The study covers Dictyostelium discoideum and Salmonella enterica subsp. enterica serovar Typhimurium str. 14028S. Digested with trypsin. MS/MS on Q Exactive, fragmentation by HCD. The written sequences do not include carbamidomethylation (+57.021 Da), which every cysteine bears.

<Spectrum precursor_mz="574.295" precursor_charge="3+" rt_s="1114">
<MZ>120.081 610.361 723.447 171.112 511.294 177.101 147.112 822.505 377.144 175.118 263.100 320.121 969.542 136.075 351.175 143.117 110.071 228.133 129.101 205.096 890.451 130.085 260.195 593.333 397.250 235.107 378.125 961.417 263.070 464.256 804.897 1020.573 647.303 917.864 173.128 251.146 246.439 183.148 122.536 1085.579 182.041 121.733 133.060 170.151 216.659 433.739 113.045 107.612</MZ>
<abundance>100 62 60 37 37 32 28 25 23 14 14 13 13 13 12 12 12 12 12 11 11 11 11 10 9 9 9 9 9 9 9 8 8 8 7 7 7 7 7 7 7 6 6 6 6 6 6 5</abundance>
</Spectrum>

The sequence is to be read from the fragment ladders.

The 3+ precursor at m/z 574.295 corresponds to a neutral mass of 1719.863 Da.

For the y series, read from the C-terminus and start from water plus a proton (19.018):
y1 147.112: +128.094 = K
y2 260.195: +113.083 = L/I
y3 397.250: +137.055 = H
y4 511.294: +114.044 = N
y5 610.361: +99.067 = V
y6 723.447: +113.086 = L/I
y7 822.505: +99.058 = V
y8 969.542: +147.037 = M(+15.99)
From: last y ion; to: whole peptide (MH+); difference: 751.33 = a gap that this step does not resolve

b series, read from the N-terminus, starting from a proton (1.007):
b2 171.112: +170.105 = a gap that fits A + V, or G + L/I (order open)
b3 228.133: +57.021 = G

Given the precursor mass, the b ion at 228.133 and the y ion at 969.542 break bonds that are 524.20 apart: a gap that this step does not resolve

That gives [gap 170.105]G[gap 524.20]M(+15.99)VLVNHLK; these steps do not settle the rest. Read L as L or I.

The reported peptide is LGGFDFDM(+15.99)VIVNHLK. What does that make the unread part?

170.105 Da is LG, whose residues add up to 170.106.
524.20 Da is FDFD, whose residues add up to 524.191.
Peptide mass: 1719.865 Da (calculated).

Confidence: 0.99
Ion assignments: Imm-F (120.081); y5 (610.361); y6 (723.447); b2 (171.112); y4 (511.294); internal GF-28 (177.101); y1 (147.112); y7 (822.505); internal GGFD (377.144); internal FD (263.100); internal GFD (320.121); y8 (969.542); internal VNH (351.175); a2 (143.117); Imm-H (110.071); b3 (228.133); y1-18 (129.101); internal GF (205.096); y1-17 (130.085); y2 (260.195); y5-17 (593.333); y3 (397.250); internal FD-28 (235.107); internal DFD (378.125); internal IVNH (464.256); y9-64 (1020.573); internal HL (251.146)